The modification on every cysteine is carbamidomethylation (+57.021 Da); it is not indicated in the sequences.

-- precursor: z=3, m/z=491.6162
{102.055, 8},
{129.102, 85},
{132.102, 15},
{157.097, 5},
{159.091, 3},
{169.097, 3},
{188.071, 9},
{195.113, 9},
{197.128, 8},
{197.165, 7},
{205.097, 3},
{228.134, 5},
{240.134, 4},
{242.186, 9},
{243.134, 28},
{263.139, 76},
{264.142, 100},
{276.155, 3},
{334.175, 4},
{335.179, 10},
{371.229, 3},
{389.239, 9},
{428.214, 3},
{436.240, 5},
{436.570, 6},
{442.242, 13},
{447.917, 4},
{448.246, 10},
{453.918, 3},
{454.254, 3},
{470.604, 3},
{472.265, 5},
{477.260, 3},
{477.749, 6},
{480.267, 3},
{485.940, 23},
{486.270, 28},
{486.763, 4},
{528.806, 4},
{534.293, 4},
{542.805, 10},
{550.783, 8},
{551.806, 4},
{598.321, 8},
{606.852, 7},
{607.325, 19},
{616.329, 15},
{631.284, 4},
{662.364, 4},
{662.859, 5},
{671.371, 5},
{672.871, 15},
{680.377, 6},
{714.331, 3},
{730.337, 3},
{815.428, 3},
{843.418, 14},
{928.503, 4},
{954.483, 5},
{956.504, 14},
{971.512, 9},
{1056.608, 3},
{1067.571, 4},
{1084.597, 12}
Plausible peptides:
1. KLEDRETVIKEL, probability 99%
Modifications: none
Chemical formula: C64H113N17O22
Monoisotopic mass: 1471.8246 Da
Bond coverage: 7 of 11
Protein's organism: Homo sapiens
Precursor neutral mass: 1471.827 Da
Order not shown by the fragments: D4-V8
Assignments:
  102.055 imm E
  132.102 y1
  242.186 b2
  243.134 y2-H2O
  371.229 b3
  389.239 y3
  428.214 b7-NH3^2+
  477.260 b8-H2O^2+
  477.749 b8-NH3^2+
  485.940 p-NH3^3+
  486.270 RETV internal
  534.293 b9-NH3^2+
  542.805 b9^2+
  551.806 y9^2+
  606.852 b10^2+
  607.325 y10-H2O^2+
  616.329 y10^2+
  662.364 b11-H2O^2+
  662.859 b11-NH3^2+
  671.371 b11^2+
  672.871 y11^2+
  954.483 b8-NH3
  971.512 b8
  1056.608 a9
  1067.571 b9-NH3
  1084.597 b9

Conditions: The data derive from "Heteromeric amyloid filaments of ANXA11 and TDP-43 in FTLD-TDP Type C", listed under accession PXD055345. Species of origin: Homo sapiens. Conditions of this sample: material: prefrontal cortex, sarkosyl-insoluble filament extract; clinical group: FTLD-TDP type C; extract: sarkosyl-insoluble, chymotrypsin digest; fraction: 1. Proteins were subjected to digestion with chymotrypsin. Tandem mass spectra were obtained on Q Exactive Plus by means of HCD fragmentation.